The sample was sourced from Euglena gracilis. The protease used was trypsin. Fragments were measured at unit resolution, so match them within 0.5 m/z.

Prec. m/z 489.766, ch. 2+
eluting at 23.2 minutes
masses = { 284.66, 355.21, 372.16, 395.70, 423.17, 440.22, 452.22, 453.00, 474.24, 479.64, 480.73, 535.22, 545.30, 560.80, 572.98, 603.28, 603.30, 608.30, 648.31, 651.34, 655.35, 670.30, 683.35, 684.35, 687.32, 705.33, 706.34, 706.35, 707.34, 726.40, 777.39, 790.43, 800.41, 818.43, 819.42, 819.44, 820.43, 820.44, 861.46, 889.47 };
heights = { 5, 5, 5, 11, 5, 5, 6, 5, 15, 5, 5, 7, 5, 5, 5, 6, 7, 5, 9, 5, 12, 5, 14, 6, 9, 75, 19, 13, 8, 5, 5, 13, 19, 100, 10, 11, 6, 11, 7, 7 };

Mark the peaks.
535.22 b3 +YK[+114.0429]E, 648.31 b4 +L, 705.33 b5 +G, 818.43 b6 +L, 889.47 b7 +A, 687.32 b5-H2O, 800.41 b6-H2O, 790.43 a6, 861.46 a7, 706.34 b5 13C, 819.42 b6 13C

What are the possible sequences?
YK[+114.0429]ELGLAA [0.99]

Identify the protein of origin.
Fructose-1,6-bisphosphatase, cytosolic (EgFBPaseIII, A0A0U4MTX7), residues 475 to 482 (shared; other genes: 1).